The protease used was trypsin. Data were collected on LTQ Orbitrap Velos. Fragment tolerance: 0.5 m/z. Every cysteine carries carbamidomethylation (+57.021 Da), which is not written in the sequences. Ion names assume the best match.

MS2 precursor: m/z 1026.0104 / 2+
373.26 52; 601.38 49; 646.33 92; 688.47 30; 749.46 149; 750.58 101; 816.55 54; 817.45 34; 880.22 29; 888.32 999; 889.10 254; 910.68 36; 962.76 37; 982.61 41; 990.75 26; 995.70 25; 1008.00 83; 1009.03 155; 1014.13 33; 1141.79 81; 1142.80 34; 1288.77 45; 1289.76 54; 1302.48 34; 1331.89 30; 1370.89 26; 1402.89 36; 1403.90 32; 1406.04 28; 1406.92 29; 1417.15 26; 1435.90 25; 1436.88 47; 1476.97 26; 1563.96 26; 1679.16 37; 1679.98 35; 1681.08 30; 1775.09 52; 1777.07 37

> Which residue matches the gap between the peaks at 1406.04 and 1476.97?
A difference of 70.93 is observed; it matches alanine (A), residue mass 71.04.

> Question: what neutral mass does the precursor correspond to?
The expression (m/z − 1.00728) × 2 evaluates to 2050.006 Da.

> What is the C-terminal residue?
Lysine (K).

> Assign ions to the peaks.
373.26 -> y3; 646.33 -> y6; 816.55 -> y8; 817.45 -> y8 13C; 888.32 -> y17^2; 910.68 -> b8; 1141.79 -> y11; 1142.80 -> y11 13C; 1288.77 -> y12; 1406.04 -> b13; 1406.92 -> b13 13C; 1435.90 -> y13; 1476.97 -> b14; 1679.16 -> b16; 1679.98 -> b16 13C; 1775.09 -> y17

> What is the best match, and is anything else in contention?
LYPGGQFFDPLGLASDPEK
Certainty: 0.99

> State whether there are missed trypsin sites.
None were missed.

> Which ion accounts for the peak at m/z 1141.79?
For m/z 1141.79, the assignment is y11: the last 11 residues (DPLGLASDPEK), charge 1+.

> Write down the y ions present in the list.
y3, y6, y8, y11, y12, y13 and y17.